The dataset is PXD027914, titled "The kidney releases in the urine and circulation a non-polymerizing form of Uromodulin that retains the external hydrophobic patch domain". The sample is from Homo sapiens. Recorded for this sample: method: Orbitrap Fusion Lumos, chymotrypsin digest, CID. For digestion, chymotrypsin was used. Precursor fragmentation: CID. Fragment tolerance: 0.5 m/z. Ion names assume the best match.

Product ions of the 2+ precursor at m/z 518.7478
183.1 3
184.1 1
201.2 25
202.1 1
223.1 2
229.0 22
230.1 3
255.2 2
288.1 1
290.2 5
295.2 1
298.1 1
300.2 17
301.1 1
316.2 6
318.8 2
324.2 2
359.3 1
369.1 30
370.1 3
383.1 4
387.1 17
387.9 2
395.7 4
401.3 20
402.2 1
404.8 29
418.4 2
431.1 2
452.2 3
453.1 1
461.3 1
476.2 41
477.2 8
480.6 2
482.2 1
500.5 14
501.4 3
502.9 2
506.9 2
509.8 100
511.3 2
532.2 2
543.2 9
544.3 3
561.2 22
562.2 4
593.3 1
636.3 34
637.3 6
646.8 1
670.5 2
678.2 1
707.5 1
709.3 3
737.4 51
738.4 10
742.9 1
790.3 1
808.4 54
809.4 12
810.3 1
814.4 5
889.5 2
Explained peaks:
223.1,y2
476.2,y4
636.3,y5
318.8,y5++
737.4,y6
369.1,y6++
808.4,y7
404.8,y7++
229.0,b2
300.2,b3
401.3,b4
561.2,b5
814.4,b7
395.7,y7-H2O++
452.2,y8-H2O++
383.1,b4-H2O
543.2,b5-H2O
201.2,a2
509.8,p-H2O++
402.2,b4 13C
477.2,y4 13C
544.3,b5-H2O 13C
562.2,b5 13C
637.3,y5 13C
738.4,y6 13C
809.4,y7 13C
Proposed sequence: DLATC[+57.0215]PRGF
Confidence in the match: secure, 99%
Calculated mass: 1035.4808 Da | Matched intensity: 84% | Cleavages seen: 5 of 8 | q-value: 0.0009 | Source protein: Resistin (RETN, Q9HD89) | Residues: 59-67 | Organism: Homo sapiens | Precursor neutral mass: 1035.481 Da | Cleavage: one end was not made by the enzyme